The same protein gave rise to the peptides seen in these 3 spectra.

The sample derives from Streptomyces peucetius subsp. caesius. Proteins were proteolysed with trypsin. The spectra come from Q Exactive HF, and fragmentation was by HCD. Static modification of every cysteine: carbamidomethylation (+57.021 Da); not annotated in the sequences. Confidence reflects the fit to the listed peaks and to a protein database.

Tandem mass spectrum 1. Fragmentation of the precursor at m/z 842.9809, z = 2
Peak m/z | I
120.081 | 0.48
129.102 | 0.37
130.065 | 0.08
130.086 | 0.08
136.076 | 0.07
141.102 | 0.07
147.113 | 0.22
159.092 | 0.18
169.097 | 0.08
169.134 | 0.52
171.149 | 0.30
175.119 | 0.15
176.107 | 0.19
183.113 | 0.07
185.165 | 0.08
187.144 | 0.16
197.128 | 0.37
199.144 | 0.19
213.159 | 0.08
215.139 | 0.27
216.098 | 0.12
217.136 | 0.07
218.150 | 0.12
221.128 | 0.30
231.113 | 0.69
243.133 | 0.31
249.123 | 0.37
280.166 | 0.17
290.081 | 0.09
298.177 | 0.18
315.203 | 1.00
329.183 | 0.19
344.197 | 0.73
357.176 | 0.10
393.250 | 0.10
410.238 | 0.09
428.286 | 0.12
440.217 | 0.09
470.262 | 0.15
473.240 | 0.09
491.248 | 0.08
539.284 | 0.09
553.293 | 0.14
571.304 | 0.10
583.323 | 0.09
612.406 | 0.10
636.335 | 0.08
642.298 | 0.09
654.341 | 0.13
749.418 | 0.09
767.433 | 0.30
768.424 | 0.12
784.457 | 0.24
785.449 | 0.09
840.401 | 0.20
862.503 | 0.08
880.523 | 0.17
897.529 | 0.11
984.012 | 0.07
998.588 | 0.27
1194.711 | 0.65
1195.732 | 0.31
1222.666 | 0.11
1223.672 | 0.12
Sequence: FTLEPVTIGDAIIPAK, probability 0.99
Ions assigned: y1 (147.113) | y2 (218.150) | y3 (315.203) | y4 (428.286) | y6 (612.406) | y8 (784.457) | y10 (998.588) | y12 (1194.711) | b2 (249.123) | b4 (491.248) | y1-H2O (129.102) | y1-NH3 (130.086) | y3-NH3 (298.177) | y8-NH3 (767.433) | b2-H2O (231.113) | b3-H2O (344.197) | b4-H2O (473.240) | a2 (221.128) | int. PA-CO (141.102) | int. PA (169.097) | int. PV-CO (169.134) | int. TL-CO (187.144) | int. PV (197.128) | int. TL (215.139) | int. LE (243.133) | int. IGDA (357.176) | imm. F (120.081)

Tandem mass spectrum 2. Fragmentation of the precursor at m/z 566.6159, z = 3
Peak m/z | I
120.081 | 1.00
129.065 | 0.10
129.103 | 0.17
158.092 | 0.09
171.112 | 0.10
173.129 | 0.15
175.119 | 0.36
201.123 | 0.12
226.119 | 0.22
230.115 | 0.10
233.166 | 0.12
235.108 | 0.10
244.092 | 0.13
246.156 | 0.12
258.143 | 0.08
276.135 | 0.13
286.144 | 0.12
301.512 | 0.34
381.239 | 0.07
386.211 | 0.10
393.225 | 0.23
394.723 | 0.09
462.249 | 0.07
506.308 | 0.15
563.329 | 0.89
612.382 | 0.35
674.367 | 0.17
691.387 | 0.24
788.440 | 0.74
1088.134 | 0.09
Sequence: LGDSFFQDPQGLFAR, probability 0.99
Ions assigned: y1 (175.119) | y2 (246.156) | y3 (393.225) | y4 (506.308) | y5 (563.329) | y6 (691.387) | y7 (788.440) | y7++ (394.723) | b2 (171.112) | b3 (286.144) | y1-NH3 (158.092) | y6-NH3 (674.367) | y7-NH3++ (386.211) | a3 (258.143) | int. PQ (226.119) | int. SF (235.108) | int. QD (244.092) | int. FQ (276.135) | imm. F (120.081)

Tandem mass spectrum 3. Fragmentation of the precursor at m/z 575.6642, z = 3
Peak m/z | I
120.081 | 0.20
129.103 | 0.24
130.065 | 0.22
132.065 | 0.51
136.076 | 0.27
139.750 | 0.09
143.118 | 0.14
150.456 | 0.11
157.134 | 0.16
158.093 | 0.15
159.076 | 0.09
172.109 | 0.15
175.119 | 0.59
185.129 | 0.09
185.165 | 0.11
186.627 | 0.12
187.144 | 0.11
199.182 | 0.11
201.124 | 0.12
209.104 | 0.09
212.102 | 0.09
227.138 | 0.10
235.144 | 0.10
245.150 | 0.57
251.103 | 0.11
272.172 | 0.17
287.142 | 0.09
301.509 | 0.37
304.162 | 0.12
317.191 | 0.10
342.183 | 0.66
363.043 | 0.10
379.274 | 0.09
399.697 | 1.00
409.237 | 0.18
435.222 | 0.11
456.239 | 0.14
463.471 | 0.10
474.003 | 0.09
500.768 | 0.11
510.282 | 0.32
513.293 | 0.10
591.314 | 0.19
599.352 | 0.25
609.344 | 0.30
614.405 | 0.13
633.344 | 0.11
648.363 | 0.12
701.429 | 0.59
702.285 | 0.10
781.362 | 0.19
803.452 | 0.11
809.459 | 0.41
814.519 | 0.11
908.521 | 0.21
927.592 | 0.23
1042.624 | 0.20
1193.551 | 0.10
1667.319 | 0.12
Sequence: RRSPADDLLSALIAAR, probability 0.99
Ions assigned: y1 (175.119) | y3 (317.191) | y6 (614.405) | y7 (701.429) | y8 (814.519) | y9 (927.592) | y10 (1042.624) | b6++ (342.183) | b7++ (399.697) | b8++ (456.239) | b12++ (648.363) | y1-NH3 (158.093) | b7-NH3 (781.362)

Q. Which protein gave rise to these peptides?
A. Putative cytochrome P450 (cyp0908, Q70AR6).

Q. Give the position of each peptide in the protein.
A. LGDSFFQDPQGLFAR (15-29), RRSPADDLLSALIAAR (207-222), FTLEPVTIGDAIIPAK (297-312).

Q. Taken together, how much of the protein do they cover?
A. 11%, that is 47 of 441 residues.